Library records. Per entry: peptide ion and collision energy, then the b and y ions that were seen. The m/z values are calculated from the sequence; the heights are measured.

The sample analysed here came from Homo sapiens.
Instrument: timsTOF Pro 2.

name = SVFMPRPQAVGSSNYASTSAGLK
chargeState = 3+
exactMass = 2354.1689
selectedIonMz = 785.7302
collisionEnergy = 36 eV
pic 897.461 intensité 100 [y18 2+], pic 334.176 intensité 95 [b3], pic 332.187 intensité 77 [y7 2+], pic 1085.042 intensité 68 [y21 2+],
pic 1048.497 intensité 62 [b21 2+], pic 811.393 intensité 61 [b15 2+], pic 1011.507 intensité 59 [y20 2+], pic 945.987 intensité 52 [y19 2+],
pic 734.404 intensité 50 [y8], pic 1011.511 intensité 37 [y10], pic 663.367 intensité 28 [y7], pic 1242.596 intensité 25 [y13],
pic 770.884 intensité 6 [y16 2+]

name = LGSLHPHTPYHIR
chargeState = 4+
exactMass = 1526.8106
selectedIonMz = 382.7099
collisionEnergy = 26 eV
pic 685.378 intensité 100 [y5], pic 462.246 intensité 45 [y7 2+], pic 510.772 intensité 37 [y8 2+], pic 579.302 intensité 32 [y9 2+],
pic 343.193 intensité 31 [y5 2+], pic 303.174 intensité 29 [b6 2+], pic 294.666 intensité 26 [y4 2+], pic 425.262 intensité 25 [y3],
pic 786.426 intensité 25 [y6], pic 371.703 intensité 23 [b7 2+], pic 742.399 intensité 20 [b7], pic 1020.537 intensité 18 [y8],
pic 288.203 intensité 11 [y2], pic 923.485 intensité 11 [y7], pic 588.325 intensité 4 [y4]

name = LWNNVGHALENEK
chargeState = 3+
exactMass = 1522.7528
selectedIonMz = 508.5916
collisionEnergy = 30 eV
pic 612.802 intensité 100 [y11 2+], pic 300.171 intensité 66 [b2], pic 390.198 intensité 44 [y3], pic 897.442 intensité 39 [y8],
pic 498.759 intensité 38 [y9 2+], pic 705.842 intensité 34 [y12 2+], pic 519.241 intensité 33 [y4], pic 703.362 intensité 31 [y6],
pic 449.225 intensité 28 [y8 2+], pic 1224.597 intensité 26 [y11], pic 840.421 intensité 25 [y7], pic 276.155 intensité 25 [y2],
pic 632.325 intensité 25 [y5], pic 892.442 intensité 21 [b8], pic 1110.554 intensité 20 [y10], pic 996.511 intensité 18 [y9],
pic 689.331 intensité 16 [b12 2+]

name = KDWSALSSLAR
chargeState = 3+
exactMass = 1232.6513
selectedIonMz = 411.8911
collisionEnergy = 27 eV
pic 533.304 intensité 100 [y5], pic 446.272 intensité 50 [y4], pic 646.388 intensité 26 [y6], pic 588.278 intensité 23 [b5],
pic 701.362 intensité 21 [b6], pic 517.241 intensité 16 [b4], pic 394.701 intensité 14 [b7 2+], pic 244.129 intensité 12 [b2],
pic 246.156 intensité 12 [y2], pic 717.425 intensité 12 [y7], pic 430.208 intensité 10 [b3], pic 359.240 intensité 10 [y3],
pic 788.394 intensité 10 [b7], pic 804.457 intensité 2 [y8], pic 990.537 intensité 1 [y9]

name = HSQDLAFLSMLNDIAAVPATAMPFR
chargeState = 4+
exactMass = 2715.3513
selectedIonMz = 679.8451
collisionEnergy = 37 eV
pic 722.365 intensité 100 [y6], pic 400.190 intensité 81 [b7 2+], pic 890.455 intensité 79 [y8], pic 445.731 intensité 73 [y8 2+],
pic 456.732 intensité 69 [b8 2+], pic 799.373 intensité 65 [b7], pic 500.248 intensité 62 [b9 2+], pic 622.311 intensité 58 [b11 2+],
pic 234.596 intensité 52 [b4 2+], pic 550.281 intensité 51 [y4], pic 353.157 intensité 50 [b3], pic 999.489 intensité 48 [b9],
pic 652.305 intensité 48 [b6], pic 419.240 intensité 47 [y3], pic 565.769 intensité 47 [b10 2+], pic 326.656 intensité 45 [b6 2+],
pic 793.388 intensité 45 [b14 2+], pic 1243.614 intensité 44 [b11], pic 581.268 intensité 42 [b5], pic 912.457 intensité 38 [b8],
pic 621.318 intensité 38 [y5], pic 1060.561 intensité 36 [y10], pic 793.403 intensité 36 [y7], pic 864.425 intensité 34 [b16 2+],
pic 1131.598 intensité 28 [y11], pic 736.846 intensité 27 [b13 2+], pic 468.184 intensité 12 [b4], pic 1130.530 intensité 10 [b10],
pic 737.380 intensité 6 [y14 2+], pic 989.524 intensité 5 [y9]

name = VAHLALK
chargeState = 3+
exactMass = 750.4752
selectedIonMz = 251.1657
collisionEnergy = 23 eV
pic 291.192 intensité 100 [y5 2+], pic 308.172 intensité 44 [b3], pic 260.197 intensité 44 [y2], pic 331.234 intensité 34 [y3],
pic 444.318 intensité 25 [y4], pic 154.589 intensité 5 [b3 2+]

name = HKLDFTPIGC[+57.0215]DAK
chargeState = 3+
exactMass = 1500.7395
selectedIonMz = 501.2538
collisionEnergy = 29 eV
pic 420.224 intensité 100 [b7 2+], pic 380.687 intensité 97 [y7 2+], pic 494.272 intensité 87 [b4], pic 641.341 intensité 79 [b5],
pic 760.366 intensité 62 [y7], pic 371.698 intensité 61 [b6 2+], pic 379.245 intensité 56 [b3], pic 663.313 intensité 40 [y6],
pic 505.277 intensité 39 [b9 2+], pic 861.413 intensité 39 [y8], pic 493.208 intensité 34 [y4], pic 550.229 intensité 29 [y5],
pic 742.388 intensité 7 [b6]

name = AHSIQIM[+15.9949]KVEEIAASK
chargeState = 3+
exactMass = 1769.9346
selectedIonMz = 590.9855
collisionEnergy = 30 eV
pic 781.927 intensité 100 [y14 2+], pic 487.779 intensité 83 [y9 2+], pic 512.784 intensité 65 [b9 2+], pic 681.869 intensité 64 [y12 2+],
pic 376.219 intensité 43 [y4], pic 797.397 intensité 42 [b7], pic 974.552 intensité 39 [y9], pic 305.182 intensité 39 [y3],
pic 738.411 intensité 39 [y13 2+], pic 733.887 intensité 34 [b13 2+], pic 747.388 intensité 34 [y7], pic 296.135 intensité 32 [b3],
pic 618.346 intensité 32 [y6], pic 846.457 intensité 30 [y8], pic 850.456 intensité 30 [y15 2+], pic 650.362 intensité 28 [b6],
pic 537.278 intensité 25 [b5], pic 925.492 intensité 25 [b8], pic 234.145 intensité 5 [y2], pic 1121.587 intensité 5 [y10]

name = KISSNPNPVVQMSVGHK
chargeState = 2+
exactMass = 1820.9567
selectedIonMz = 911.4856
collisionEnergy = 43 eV
pic 658.334 intensité 100 [y6], pic 885.461 intensité 98 [y8], pic 1292.678 intensité 97 [y12], pic 741.389 intensité 80 [b7],
pic 937.510 intensité 74 [b9], pic 1036.579 intensité 28 [b10]

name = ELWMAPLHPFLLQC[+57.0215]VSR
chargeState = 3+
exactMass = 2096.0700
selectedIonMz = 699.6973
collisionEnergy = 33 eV
pic 927.979 intensité 100 [y15 2+], pic 984.521 intensité 74 [y16 2+], pic 649.309 intensité 73 [y5], pic 769.419 intensité 62 [y13 2+],
pic 560.303 intensité 58 [y9 2+], pic 631.291 intensité 56 [b5], pic 733.900 intensité 55 [y12 2+], pic 521.250 intensité 48 [y4],
pic 834.939 intensité 48 [y14 2+], pic 762.393 intensité 46 [y6], pic 978.487 intensité 40 [b8], pic 429.213 intensité 37 [b3],
pic 1022.545 intensité 32 [y8], pic 1119.598 intensité 25 [y9], pic 1466.794 intensité 22 [y12], pic 875.477 intensité 6 [y7]

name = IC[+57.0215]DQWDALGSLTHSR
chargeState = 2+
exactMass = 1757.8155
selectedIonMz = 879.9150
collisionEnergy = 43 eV
pic 757.395 intensité 100 [y7], pic 500.258 intensité 59 [y4], pic 613.342 intensité 50 [y5], pic 399.210 intensité 48 [y3],
pic 517.208 intensité 42 [b4], pic 889.351 intensité 42 [b7], pic 1002.435 intensité 41 [b8], pic 274.122 intensité 35 [b2],
pic 1242.623 intensité 35 [y11], pic 703.287 intensité 34 [b5], pic 262.151 intensité 34 [y2], pic 700.374 intensité 33 [y6],
pic 389.149 intensité 33 [b3], pic 941.516 intensité 33 [y9], pic 1056.543 intensité 26 [y10], pic 1360.620 intensité 25 [b12],
pic 1059.456 intensité 22 [b9], pic 870.479 intensité 18 [y8], pic 1485.708 intensité 13 [y13], pic 1370.681 intensité 13 [y12],
pic 1146.488 intensité 5 [b10], pic 818.314 intensité 4 [b6]

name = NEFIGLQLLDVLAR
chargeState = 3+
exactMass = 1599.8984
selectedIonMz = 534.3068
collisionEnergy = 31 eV
pic 458.309 intensité 100 [y4], pic 561.267 intensité 100 [b5], pic 244.093 intensité 99 [b2], pic 927.562 intensité 98 [y8],
pic 686.420 intensité 90 [y6], pic 802.409 intensité 88 [b7], pic 674.351 intensité 84 [b6], pic 573.336 intensité 82 [y5],
pic 799.504 intensité 78 [y7], pic 359.240 intensité 68 [y3], pic 1097.668 intensité 58 [y10], pic 391.161 intensité 53 [b3]

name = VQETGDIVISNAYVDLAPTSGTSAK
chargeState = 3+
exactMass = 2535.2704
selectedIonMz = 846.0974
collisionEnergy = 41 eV
pic 748.384 intensité 100 [y8], pic 842.425 intensité 27 [b8], pic 374.695 intensité 25 [y8 2+], pic 743.357 intensité 21 [b7],
pic 1047.532 intensité 20 [y11], pic 819.421 intensité 19 [y9], pic 655.335 intensité 19 [y13 2+], pic 955.509 intensité 17 [b9],
pic 228.134 intensité 16 [b2], pic 1380.701 intensité 15 [y14], pic 463.251 intensité 15 [y5], pic 550.283 intensité 15 [y6],
pic 847.933 intensité 14 [y17 2+], pic 458.225 intensité 14 [b4], pic 1309.663 intensité 13 [y13], pic 1581.776 intensité 11 [y16],
pic 515.246 intensité 10 [b5], pic 1604.780 intensité 9 [b15], pic 630.273 intensité 9 [b6], pic 651.331 intensité 8 [y7],
pic 1042.542 intensité 8 [b10], pic 1156.584 intensité 8 [b11], pic 1489.753 intensité 7 [b14], pic 1390.685 intensité 7 [b13],
pic 357.177 intensité 7 [b3], pic 305.182 intensité 7 [y3], pic 932.505 intensité 7 [y10], pic 1146.600 intensité 6 [y12],
pic 791.391 intensité 6 [y16 2+], pic 1227.622 intensité 6 [b12]

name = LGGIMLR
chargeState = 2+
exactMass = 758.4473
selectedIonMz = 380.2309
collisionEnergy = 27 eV
pic 646.370 intensité 100 [y6], pic 419.243 intensité 23 [y3], pic 472.259 intensité 23 [b5], pic 341.218 intensité 15 [b4],
pic 228.134 intensité 10 [b3]